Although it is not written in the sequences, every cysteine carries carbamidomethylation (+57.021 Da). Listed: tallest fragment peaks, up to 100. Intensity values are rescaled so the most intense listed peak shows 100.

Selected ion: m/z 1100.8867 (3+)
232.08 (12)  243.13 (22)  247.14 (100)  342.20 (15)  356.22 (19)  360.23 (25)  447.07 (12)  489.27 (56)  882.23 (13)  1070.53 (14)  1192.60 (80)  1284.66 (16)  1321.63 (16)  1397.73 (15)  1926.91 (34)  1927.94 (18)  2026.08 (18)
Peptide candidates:
#1 FVLELGGSDPFIVLDDADLKQTAYMATQSR [60%]
Assignments: b2 247.14, b4 489.27, y17 1926.91, b3 360.23, int(LE) 243.13, int(LEL) 356.22, y11 1284.66, y24²⁺ 1321.63, y12 1397.73, int(VLE) 342.20

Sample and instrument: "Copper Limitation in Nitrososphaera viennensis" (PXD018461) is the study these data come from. Species: Nitrososphaera viennensis EN76. Recorded for this sample: strain: EN76; material: cells; treatment: copper limitation (TETA chelator); time: 13 days; extract: TRIzol protein extract. The protease here was trypsin. Instrument of acquisition: Q Exactive Plus. Charge deconvolution was applied to those fragments whose charge was readable.